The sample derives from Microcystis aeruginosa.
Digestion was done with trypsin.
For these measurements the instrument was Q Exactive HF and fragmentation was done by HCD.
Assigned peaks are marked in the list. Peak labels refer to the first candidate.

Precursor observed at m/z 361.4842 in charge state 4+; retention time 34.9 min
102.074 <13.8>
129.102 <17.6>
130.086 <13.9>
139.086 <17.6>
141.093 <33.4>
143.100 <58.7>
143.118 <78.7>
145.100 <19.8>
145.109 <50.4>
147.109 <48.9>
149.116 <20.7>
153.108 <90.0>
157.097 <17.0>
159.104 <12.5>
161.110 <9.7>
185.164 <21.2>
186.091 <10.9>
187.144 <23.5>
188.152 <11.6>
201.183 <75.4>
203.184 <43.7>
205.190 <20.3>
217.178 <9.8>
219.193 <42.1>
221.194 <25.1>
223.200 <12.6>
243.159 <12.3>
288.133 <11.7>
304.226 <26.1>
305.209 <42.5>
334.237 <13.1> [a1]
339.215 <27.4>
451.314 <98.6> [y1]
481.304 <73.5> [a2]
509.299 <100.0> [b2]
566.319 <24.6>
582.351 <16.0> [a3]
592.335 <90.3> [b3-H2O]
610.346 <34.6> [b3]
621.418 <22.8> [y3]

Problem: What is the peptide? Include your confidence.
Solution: (+304.21)-GFTLVGLK(+304.21)
How sure: 95%
Other candidates: none

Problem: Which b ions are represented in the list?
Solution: b2 and b3.

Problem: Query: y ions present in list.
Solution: y1 and y3.